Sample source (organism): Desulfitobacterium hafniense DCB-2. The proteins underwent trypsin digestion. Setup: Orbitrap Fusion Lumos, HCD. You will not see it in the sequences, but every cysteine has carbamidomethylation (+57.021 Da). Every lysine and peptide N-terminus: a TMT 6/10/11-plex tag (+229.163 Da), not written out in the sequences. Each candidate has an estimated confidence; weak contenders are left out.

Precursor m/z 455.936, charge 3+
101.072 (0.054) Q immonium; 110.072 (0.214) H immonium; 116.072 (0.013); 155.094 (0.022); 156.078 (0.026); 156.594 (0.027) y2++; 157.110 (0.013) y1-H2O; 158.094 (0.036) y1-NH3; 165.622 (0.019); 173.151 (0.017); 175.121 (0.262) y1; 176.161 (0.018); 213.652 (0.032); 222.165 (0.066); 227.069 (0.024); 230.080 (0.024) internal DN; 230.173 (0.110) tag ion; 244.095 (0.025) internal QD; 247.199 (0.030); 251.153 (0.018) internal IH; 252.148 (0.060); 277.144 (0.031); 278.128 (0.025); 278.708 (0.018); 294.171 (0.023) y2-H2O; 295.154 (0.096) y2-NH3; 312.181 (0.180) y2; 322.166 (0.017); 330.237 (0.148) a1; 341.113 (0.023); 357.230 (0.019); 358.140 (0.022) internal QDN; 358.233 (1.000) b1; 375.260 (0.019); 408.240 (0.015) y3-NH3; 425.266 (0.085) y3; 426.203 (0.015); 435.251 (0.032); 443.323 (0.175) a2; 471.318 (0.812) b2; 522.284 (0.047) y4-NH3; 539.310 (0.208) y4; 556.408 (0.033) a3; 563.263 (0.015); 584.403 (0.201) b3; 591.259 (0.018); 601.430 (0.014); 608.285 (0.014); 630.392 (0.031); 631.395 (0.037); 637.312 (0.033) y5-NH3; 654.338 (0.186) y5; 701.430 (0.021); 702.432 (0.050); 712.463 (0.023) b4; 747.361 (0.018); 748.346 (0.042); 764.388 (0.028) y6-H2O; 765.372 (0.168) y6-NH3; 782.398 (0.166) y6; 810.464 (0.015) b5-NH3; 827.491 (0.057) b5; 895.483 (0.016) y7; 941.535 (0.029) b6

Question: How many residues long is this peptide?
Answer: Number of residues: 9.

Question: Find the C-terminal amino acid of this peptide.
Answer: Residue: arginine (R).

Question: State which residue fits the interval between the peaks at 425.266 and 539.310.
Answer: Measured gap 114.044 versus residue mass 114.043: a match to asparagine (N).

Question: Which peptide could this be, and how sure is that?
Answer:
  QIIQDNIHR, probability 0.99

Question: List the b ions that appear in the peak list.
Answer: b1, b2, b3, b4, b5 and b6.